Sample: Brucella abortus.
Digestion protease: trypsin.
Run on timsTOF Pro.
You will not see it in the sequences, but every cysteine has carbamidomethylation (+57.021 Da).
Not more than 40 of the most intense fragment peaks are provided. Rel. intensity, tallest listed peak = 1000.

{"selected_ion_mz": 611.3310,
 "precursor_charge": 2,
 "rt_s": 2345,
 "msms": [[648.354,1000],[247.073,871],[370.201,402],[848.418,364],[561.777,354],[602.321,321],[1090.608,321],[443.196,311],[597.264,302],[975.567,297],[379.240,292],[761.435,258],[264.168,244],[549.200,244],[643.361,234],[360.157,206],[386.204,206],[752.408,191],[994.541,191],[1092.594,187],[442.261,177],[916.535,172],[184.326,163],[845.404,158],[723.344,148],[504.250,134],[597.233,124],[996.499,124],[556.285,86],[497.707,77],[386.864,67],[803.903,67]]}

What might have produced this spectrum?
MDLTITTLEGK (90%)

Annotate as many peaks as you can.
247.073: b(2), 360.157: b(3), 443.196: b(4)-H2O, 602.321: parent-H2O^2, 648.354: y(6), 761.435: y(7), 975.567: y(9)

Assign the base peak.
Identity of m/z 648.354: y(6) - the last 6 residues (TTLEGK), charge 1+.

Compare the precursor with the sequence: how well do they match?
We calculate m/z 611.3234, so the error is +12.4 ppm.